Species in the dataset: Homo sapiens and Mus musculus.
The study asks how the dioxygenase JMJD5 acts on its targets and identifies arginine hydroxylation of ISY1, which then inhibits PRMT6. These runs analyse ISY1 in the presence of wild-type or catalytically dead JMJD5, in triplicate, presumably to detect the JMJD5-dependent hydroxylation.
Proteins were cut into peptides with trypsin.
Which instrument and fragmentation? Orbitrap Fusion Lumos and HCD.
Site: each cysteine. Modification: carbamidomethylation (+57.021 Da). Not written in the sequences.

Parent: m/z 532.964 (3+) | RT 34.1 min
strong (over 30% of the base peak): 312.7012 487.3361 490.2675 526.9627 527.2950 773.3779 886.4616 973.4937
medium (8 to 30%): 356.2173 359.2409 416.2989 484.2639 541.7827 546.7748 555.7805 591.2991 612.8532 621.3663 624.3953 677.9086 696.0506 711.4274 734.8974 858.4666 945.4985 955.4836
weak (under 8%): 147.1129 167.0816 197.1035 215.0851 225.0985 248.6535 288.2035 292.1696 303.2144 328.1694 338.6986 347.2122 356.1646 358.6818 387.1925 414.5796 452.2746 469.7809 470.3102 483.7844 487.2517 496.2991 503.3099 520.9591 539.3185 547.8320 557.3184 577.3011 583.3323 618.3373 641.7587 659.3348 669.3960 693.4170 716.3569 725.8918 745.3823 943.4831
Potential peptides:
1. (pyro)-QMIFRGGLSHALRK (99%)
PTMs: cyclisation to pyroglutamate on the N-terminus
Calculated mass: 1595.8719 Da
Explained intensity: 72%
Cleavages seen: 12 of 13
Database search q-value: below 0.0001
Protein: TBC1 domain family member 15 (TBC1D15, Q8TC07)
Position in protein: 340-353
Residues whose order the peaks leave open: Q1-M2
Peaks accounted for:
m/z 147.1129: y1
m/z 303.2144: y2
m/z 416.2989: y3
m/z 487.3361: y4
m/z 624.3953: y5
m/z 312.7012: y5 2+
m/z 711.4274: y6
m/z 356.2173: y6 2+
m/z 469.7809: y9 2+
m/z 547.8320: y10 2+
m/z 621.3663: y11 2+
m/z 414.5796: y11 3+
m/z 677.9086: y12 2+
m/z 452.2746: y12 3+
m/z 356.1646: b3
m/z 659.3348: b5
m/z 716.3569: b6
m/z 358.6818: b6 2+
m/z 773.3779: b7
m/z 387.1925: b7 2+
m/z 886.4616: b8
m/z 973.4937: b9
m/z 487.2517: b9 2+
m/z 555.7805: b10 2+
m/z 591.2991: b11 2+
m/z 725.8918: b13 2+
m/z 470.3102: y4-NH3
m/z 693.4170: y6-H2O
m/z 347.2122: y6-H2O 2+
m/z 539.3185: y10-NH3 2+
m/z 612.8532: y11-NH3 2+
m/z 669.3960: y12-NH3 2+
m/z 955.4836: b9-H2O
m/z 546.7748: b10-H2O 2+
m/z 215.0851: a2
m/z 328.1694: a3
m/z 745.3823: a7
m/z 858.4666: a8
m/z 945.4985: a9
m/z 526.9627: prec-H2O 3+
m/z 527.2950: prec-NH3 3+
m/z 197.1035: internal-SH-CO
m/z 225.0985: internal-SH